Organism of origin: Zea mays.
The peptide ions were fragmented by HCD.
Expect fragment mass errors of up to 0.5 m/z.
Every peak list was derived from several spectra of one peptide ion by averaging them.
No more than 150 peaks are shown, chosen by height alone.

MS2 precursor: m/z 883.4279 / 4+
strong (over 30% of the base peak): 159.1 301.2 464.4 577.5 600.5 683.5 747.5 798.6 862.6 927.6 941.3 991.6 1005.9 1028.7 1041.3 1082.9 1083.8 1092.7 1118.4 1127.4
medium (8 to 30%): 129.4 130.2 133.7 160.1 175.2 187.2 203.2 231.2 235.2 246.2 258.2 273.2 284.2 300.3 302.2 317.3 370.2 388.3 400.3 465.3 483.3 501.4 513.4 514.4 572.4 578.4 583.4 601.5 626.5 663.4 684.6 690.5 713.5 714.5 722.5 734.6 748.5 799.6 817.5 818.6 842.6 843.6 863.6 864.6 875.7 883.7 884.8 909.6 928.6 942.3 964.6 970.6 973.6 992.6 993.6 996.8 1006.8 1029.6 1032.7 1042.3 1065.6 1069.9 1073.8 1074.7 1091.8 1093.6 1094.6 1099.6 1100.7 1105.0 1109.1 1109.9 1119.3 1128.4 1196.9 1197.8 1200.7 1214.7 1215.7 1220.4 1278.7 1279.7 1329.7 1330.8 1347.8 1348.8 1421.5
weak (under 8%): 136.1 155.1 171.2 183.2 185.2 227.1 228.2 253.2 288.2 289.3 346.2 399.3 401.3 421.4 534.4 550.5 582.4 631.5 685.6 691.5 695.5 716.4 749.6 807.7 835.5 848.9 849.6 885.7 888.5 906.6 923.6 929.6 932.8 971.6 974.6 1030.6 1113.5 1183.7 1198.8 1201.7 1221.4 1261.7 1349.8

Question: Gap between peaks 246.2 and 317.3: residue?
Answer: Between the peaks lies a gap of 71.1, matching alanine (A), for which the residue mass is 71.0.

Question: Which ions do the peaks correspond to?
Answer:
y1	175.2
y2	246.2
y3	317.3
y4	464.4
y5	577.5
y6	690.5
y7	747.5
y8	862.6
y9	991.6
y10	1092.7
y11	1278.7
b2	301.2
b3	388.3
b4	501.4
b5	600.5
b6	713.5
b7	842.6
b8	970.6
b9	1099.6
b9^2+	550.5
b10	1200.7
b11	1347.8
b16^2+	941.3
b17^2+	1005.9
b18^2+	1041.3
b19^2+	1091.8
b20^2+	1127.4
b21^2+	1220.4
b25^2+	1421.5
y2-H2O	228.2
y3-NH3	300.3
y9-H2O	973.6
b4-H2O	483.3
b5-H2O	582.4
b6-H2O	695.5
b10-NH3	1183.7
b11-H2O	1329.7
b15-H2O^2+	875.7
b19-H2O^2+	1082.9
immonium W	159.1
y4 isotope	465.3
y5 isotope	578.4
b5 isotope	601.5
y6 isotope	691.5
b6 isotope	714.5
y7 isotope	748.5
b7 isotope	843.6
y8 isotope	863.6
b8 isotope	971.6
y9 isotope	992.6
y10 isotope	1093.6
b9 isotope	1100.7
b10 isotope	1201.7
y11 isotope	1279.7
b11-H2O isotope	1330.8
b11 isotope	1348.8

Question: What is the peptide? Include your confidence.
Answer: YHSLVIEQETFPHDALEATAWTEDGLIM[Oxidation]AAR (confidence 99%)